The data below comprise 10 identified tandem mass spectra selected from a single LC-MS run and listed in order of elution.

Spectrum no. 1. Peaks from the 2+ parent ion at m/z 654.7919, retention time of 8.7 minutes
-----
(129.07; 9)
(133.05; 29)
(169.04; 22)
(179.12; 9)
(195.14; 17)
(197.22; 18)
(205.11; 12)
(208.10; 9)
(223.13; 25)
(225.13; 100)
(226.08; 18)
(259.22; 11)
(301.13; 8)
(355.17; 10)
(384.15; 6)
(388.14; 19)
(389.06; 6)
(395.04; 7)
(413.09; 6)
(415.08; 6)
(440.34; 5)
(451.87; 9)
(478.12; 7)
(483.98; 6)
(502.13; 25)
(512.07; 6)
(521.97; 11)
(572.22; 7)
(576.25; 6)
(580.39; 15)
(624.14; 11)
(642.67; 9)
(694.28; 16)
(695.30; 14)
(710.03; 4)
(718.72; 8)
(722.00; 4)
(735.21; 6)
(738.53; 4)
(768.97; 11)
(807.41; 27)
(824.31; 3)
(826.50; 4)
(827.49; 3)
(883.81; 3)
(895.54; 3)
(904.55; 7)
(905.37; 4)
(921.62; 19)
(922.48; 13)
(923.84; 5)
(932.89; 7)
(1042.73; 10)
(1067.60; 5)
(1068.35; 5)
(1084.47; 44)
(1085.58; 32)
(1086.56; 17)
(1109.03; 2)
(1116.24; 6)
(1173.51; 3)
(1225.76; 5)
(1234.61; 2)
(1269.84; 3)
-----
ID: SHYNINCNSTR
Est. probability: 90%
Assignments: a(2) = 197.22; b(2)-NH3 = 208.10; b(2) = 225.13; y(2)-NH3 = 259.22; b(3) = 388.14; b(3) 13C = 389.06; b(4) = 502.13; y(5) = 580.39; y(6) = 694.28; y(7) = 807.41; y(8)-NH3 = 904.55; y(8)-NH3 13C = 905.37; y(8) = 921.62; y(8) 13C = 922.48; y(9)-NH3 = 1067.60; y(9) = 1084.47; y(9) 13C = 1085.58

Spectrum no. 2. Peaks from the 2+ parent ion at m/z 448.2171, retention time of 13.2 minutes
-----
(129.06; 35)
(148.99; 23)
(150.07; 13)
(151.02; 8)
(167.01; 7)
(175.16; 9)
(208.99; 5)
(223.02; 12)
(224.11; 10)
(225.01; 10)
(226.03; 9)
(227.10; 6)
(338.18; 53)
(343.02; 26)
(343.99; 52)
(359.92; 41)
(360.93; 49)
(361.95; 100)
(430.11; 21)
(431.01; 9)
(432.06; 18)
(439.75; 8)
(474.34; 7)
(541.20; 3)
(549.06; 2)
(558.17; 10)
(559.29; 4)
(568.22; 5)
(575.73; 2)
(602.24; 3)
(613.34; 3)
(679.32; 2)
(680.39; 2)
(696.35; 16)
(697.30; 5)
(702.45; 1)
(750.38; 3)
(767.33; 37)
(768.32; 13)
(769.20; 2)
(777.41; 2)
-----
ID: KAQDDYR
Est. probability: 99%
Elemental formula: C37H58N12O14
Calculated mass: 894.4195 Da
Backbone bonds with an ion: 5 of 6
Assignments: y(1) = 175.16; y(2) = 338.18; b(5)-NH3 = 541.20; b(5) = 558.17; b(5) 13C = 559.29; y(4) = 568.22; y(5)-NH3 = 679.32; y(5) = 696.35; y(5) 13C = 697.30; y(6)-NH3 = 750.38; y(6) = 767.33; y(6) 13C = 768.32

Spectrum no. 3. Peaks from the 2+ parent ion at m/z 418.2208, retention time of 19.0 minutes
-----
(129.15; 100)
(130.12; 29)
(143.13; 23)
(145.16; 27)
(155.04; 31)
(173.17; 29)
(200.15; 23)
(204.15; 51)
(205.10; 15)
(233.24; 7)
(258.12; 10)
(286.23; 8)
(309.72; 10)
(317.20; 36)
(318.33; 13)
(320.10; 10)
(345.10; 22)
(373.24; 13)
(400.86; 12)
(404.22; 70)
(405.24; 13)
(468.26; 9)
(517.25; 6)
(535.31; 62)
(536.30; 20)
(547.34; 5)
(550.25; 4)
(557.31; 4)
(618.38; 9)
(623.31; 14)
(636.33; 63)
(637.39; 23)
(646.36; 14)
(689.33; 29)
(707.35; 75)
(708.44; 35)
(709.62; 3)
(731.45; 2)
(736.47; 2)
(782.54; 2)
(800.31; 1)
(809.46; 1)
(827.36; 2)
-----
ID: GAATMSLGK
Est. probability: 99%
Elemental formula: C34H62N10O12S
Calculated mass: 834.4269 Da
Backbone bonds with an ion: 7 of 8
Assignments: b(2) or y(1)-H2O = 129.15; b(3) = 200.15; y(2) = 204.15; y(6)-H2O++ = 309.72; y(3) = 317.20; y(4) = 404.22; y(4) 13C = 405.24; y(5)-H2O = 517.25; y(5) = 535.31; y(5) 13C = 536.30; y(6)-H2O = 618.38; y(6) = 636.33; y(6) 13C = 637.39; b(8) = 689.33; y(7) = 707.35; y(7) 13C = 708.44

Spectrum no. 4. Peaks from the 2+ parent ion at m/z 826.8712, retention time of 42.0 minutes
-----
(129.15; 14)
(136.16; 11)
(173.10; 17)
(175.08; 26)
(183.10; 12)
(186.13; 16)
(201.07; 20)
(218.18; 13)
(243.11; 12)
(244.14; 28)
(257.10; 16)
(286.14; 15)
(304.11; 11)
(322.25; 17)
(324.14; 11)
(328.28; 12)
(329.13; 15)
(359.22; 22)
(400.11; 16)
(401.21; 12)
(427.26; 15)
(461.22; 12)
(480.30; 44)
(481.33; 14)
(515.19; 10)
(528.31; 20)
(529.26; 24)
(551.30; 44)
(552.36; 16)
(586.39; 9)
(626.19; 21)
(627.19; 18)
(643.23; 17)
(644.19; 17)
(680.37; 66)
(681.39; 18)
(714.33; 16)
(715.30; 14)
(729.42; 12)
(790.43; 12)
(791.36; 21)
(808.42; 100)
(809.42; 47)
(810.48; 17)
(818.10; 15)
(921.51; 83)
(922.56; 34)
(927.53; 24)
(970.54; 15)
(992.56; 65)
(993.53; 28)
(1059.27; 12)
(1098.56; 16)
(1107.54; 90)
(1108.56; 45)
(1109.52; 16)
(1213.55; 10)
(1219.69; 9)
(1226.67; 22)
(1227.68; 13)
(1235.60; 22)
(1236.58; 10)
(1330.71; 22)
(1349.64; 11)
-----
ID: EACNQDALQEAGTFR
Est. probability: 90%
Assignments: a(2) = 173.10; y(1) = 175.08; b(2)-H2O = 183.10; b(2) = 201.07; b(3)-H2O = 286.14; b(3) = 304.11; y(2) = 322.25; b(4)-H2O = 400.11; y(8)++ = 461.22; y(4) = 480.30; y(4) 13C = 481.33; b(5)-NH3 = 529.26; y(5) = 551.30; y(5) 13C = 552.36; b(6)-H2O = 643.23; y(6) = 680.37; y(6) 13C = 681.39; b(7)-H2O = 714.33; y(7)-H2O = 790.43; y(7)-NH3 = 791.36; y(7) = 808.42; y(7) 13C = 809.42; p-H2O++ = 818.10; y(8) = 921.51; y(8) 13C = 922.56; y(9) = 992.56; y(9) 13C = 993.53; y(10) = 1107.54; y(10) 13C = 1108.56; b(12)-NH3 = 1213.55; y(11) = 1235.60; y(11) 13C = 1236.58; y(12) = 1349.64

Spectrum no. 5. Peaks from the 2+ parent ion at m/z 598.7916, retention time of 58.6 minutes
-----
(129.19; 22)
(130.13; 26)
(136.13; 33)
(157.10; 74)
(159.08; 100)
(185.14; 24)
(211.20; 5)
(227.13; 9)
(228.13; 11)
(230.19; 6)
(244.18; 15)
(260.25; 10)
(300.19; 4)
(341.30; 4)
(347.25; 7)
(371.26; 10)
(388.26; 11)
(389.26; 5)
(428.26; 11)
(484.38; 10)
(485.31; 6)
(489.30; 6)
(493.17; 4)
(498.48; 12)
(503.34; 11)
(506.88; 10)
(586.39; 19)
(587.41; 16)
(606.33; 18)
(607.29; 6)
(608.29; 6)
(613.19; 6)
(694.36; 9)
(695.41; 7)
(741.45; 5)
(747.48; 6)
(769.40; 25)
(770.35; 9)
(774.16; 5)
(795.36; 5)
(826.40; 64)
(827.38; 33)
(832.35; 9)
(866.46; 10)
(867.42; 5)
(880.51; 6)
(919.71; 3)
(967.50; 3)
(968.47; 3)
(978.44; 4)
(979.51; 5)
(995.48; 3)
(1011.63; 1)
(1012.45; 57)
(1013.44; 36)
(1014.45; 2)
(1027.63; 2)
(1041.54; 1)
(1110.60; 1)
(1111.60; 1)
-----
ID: AIWGYCDQLK
Est. probability: 90%
Assignments: y(1)-H2O = 129.19; y(1)-NH3 = 130.13; imm. Y = 136.13; a(2) = 157.10; imm. W = 159.08; b(2) = 185.14; y(2) = 260.25; b(3) = 371.26; y(3) = 388.26; b(4) = 428.26; y(4) = 503.34; y(8)++ = 506.88; y(5) = 606.33; y(5) 13C = 607.29; b(6) = 694.36; y(6) = 769.40; y(6) 13C = 770.35; y(7) = 826.40; y(7) 13C = 827.38; y(8)-NH3 = 995.48; y(8) = 1012.45; y(8) 13C = 1013.44

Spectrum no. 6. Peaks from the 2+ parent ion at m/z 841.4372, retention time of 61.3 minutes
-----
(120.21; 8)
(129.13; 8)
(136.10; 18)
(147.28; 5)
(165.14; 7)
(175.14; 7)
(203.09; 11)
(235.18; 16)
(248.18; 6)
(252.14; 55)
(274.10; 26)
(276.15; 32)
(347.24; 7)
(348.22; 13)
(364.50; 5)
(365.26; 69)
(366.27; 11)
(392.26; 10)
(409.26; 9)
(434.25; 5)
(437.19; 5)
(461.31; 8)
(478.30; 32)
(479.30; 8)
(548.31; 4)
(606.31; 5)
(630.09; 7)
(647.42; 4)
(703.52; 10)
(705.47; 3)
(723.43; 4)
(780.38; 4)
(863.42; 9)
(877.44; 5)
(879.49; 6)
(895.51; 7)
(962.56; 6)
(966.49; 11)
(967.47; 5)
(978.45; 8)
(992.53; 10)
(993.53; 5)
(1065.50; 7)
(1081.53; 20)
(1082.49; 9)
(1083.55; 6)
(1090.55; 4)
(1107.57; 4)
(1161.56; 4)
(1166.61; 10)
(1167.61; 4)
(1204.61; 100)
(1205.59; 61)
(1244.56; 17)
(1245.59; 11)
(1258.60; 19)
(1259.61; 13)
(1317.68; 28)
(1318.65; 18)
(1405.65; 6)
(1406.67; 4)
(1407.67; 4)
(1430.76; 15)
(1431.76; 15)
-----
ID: NHLLPDIVTCVQSSR
Est. probability: 90%
Assignments: y(1) = 175.14; b(2)-NH3 = 235.18; b(2) = 252.14; b(3)-H2O = 347.24; b(3)-NH3 = 348.22; b(3) = 365.26; b(3) 13C = 366.27; b(4)-NH3 = 461.31; b(4) = 478.30; b(4) 13C = 479.30; y(7) = 780.38; y(8) = 879.49; y(9) = 992.53; y(9) 13C = 993.53; y(10)-NH3 = 1090.55; y(10) = 1107.57; y(11) = 1204.61; y(12) = 1317.68; y(12) 13C = 1318.65; y(13) = 1430.76; y(13) 13C = 1431.76

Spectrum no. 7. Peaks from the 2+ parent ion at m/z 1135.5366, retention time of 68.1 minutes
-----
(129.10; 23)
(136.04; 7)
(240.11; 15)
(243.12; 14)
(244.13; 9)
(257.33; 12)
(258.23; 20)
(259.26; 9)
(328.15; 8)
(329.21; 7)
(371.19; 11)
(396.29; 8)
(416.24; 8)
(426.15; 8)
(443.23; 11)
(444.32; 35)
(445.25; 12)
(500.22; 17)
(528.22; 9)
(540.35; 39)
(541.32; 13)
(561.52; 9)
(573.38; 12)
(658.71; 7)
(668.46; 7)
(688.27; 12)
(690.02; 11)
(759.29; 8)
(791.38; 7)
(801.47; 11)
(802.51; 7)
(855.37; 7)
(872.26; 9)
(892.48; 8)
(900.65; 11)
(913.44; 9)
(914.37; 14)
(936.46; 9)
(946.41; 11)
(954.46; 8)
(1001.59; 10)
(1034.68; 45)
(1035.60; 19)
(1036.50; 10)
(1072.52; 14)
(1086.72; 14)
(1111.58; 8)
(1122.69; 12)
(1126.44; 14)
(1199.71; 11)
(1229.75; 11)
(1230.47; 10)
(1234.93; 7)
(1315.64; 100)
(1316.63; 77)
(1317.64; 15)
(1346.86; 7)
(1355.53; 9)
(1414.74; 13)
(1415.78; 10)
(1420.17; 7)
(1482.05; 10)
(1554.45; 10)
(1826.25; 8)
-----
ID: EAELREKLCSIQSENMMMK
Est. probability: 90%
Assignments: y(1)-H2O = 129.10; b(4) = 443.23; y(4) = 540.35; y(4) 13C = 541.32; y(15)++ = 914.37; b(9) = 1072.52; y(9) = 1111.58; p-H2O++ = 1126.44; y(12) = 1414.74; y(12) 13C = 1415.78

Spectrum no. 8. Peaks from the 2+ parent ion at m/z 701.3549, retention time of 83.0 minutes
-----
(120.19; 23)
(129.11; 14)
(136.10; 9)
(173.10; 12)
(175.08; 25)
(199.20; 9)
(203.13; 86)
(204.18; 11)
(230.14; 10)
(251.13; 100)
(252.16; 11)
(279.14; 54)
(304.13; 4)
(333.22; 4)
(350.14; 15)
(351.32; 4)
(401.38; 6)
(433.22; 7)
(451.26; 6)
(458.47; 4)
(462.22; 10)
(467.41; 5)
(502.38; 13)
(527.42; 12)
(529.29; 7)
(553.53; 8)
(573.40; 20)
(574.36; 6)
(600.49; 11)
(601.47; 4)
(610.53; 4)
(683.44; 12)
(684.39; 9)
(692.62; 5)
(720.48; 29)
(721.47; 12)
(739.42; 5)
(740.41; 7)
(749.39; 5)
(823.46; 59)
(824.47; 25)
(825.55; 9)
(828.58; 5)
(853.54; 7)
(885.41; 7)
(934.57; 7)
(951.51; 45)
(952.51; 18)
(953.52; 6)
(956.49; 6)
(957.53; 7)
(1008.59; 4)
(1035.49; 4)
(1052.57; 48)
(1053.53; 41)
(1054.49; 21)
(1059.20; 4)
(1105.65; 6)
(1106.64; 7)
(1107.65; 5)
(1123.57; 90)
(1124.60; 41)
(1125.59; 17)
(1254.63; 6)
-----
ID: FMATQCFATLIR
Est. probability: 90%
Assignments: y(1) = 175.08; a(2) = 251.13; b(2) = 279.14; b(3) = 350.14; b(3) 13C = 351.32; y(3) = 401.38; b(4)-H2O = 433.22; b(4) = 451.26; y(8)-H2O++ = 467.41; y(4) = 502.38; y(10)-H2O++ = 553.53; y(5) = 573.40; y(5) 13C = 574.36; y(6) = 720.48; y(6) 13C = 721.47; y(7) = 823.46; y(7) 13C = 824.47; y(8)-NH3 = 934.57; y(8) = 951.51; y(8) 13C = 952.51; y(9)-NH3 = 1035.49; y(9) = 1052.57; y(10)-H2O = 1105.65; y(10)-NH3 = 1106.64; y(10)-NH3 13C = 1107.65; y(10) = 1123.57; y(10) 13C = 1124.60; y(11) = 1254.63

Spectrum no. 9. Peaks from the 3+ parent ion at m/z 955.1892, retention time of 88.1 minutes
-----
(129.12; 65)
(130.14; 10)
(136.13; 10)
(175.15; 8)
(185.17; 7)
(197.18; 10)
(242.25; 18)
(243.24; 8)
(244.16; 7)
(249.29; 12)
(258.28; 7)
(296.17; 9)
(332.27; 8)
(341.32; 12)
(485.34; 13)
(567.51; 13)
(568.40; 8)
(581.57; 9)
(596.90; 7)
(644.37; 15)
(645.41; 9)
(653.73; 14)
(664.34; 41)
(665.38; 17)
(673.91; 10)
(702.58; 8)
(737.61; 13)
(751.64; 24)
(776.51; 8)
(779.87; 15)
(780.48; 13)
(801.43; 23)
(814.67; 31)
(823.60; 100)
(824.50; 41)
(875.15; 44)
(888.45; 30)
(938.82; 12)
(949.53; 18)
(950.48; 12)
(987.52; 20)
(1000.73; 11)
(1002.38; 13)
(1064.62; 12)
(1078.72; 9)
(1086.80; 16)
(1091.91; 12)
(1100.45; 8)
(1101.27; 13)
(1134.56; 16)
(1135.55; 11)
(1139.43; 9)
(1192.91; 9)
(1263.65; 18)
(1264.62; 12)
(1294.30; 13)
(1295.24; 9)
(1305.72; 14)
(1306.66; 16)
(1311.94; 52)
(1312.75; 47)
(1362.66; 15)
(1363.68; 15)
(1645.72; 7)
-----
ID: LKPVELRELLNPVVEFVSHPSTTCR
Est. probability: 90%
Assignments: y(1) = 175.15; b(2) = 242.25; b(11)++ or b(17)-H2O+++ = 653.73; y(6) = 664.34; y(6) 13C = 665.38; b(13)++ = 751.64; y(14)++ = 779.87; y(7) = 801.43; y(23)+++ = 875.15; y(8) = 888.45; p-H2O+++ = 949.53; y(9) = 987.52; b(9) = 1078.72; b(19)-H2O++ = 1091.91; b(19)++ = 1100.45; y(10) = 1134.56; y(10) 13C = 1135.55; b(21)++ = 1192.91; y(11) = 1263.65; y(11) 13C = 1264.62; b(11) = 1305.72; y(23)++ = 1311.94; y(12) = 1362.66; y(12) 13C = 1363.68

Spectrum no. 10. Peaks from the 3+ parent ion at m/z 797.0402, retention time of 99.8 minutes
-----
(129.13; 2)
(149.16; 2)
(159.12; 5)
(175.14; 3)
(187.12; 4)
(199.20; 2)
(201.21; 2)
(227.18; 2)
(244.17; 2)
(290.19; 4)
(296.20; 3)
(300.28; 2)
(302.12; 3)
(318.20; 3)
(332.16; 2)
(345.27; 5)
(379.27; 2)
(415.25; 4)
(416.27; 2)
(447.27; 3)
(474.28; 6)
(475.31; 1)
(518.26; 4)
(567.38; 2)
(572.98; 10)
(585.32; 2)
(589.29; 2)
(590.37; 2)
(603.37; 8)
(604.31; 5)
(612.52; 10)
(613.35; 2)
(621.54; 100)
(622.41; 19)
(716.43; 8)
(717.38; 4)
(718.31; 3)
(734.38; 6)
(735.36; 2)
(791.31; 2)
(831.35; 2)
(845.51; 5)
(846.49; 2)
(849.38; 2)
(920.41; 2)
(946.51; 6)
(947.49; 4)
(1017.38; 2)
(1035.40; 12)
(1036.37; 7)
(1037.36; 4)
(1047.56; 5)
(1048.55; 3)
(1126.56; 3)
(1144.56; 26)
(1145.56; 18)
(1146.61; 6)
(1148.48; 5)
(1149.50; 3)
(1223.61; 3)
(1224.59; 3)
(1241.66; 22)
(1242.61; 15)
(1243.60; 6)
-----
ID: WMEACLGEDLPPTTELEEGLR
Est. probability: 90%
Assignments: y(1) = 175.14; a(2) = 290.19; b(2) = 318.20; y(3) = 345.27; b(3) = 447.27; y(4) = 474.28; y(4) 13C = 475.31; b(4) = 518.26; y(10)++ = 572.98; y(5)-H2O = 585.32; y(5) = 603.37; y(11)-H2O++ = 612.52; y(11)++ = 621.54; y(6) = 716.43; y(6) 13C = 717.38; b(6) = 734.38; b(7) = 791.31; y(7) = 845.51; y(7) 13C = 846.49; b(8) = 920.41; y(8) = 946.51; y(8) 13C = 947.49; b(9)-H2O = 1017.38; b(9) = 1035.40; b(9) 13C = 1036.37; y(9) = 1047.56; y(9) 13C = 1048.55; y(10)-H2O = 1126.56; y(10) = 1144.56; y(10) 13C = 1145.56; b(10) = 1148.48; b(10) 13C = 1149.50; y(11)-H2O = 1223.61; y(11) = 1241.66; y(11) 13C = 1242.61

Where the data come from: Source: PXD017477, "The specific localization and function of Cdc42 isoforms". Biological source: Homo sapiens. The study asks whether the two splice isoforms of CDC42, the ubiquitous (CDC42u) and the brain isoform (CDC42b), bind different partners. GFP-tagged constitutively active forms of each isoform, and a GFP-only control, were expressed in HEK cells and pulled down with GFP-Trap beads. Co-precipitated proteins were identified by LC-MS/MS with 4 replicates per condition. Sample conditions: strain: HEK; material: cell lysate; extract: GFP-Trap immunoprecipitation, on-bead trypsin/LysC digest; time: 2 days after transfection. Digestion was done with trypsin. Instrument used: Orbitrap Fusion. Fragmentation used: HCD. Expect fragment mass errors of up to 0.5 m/z.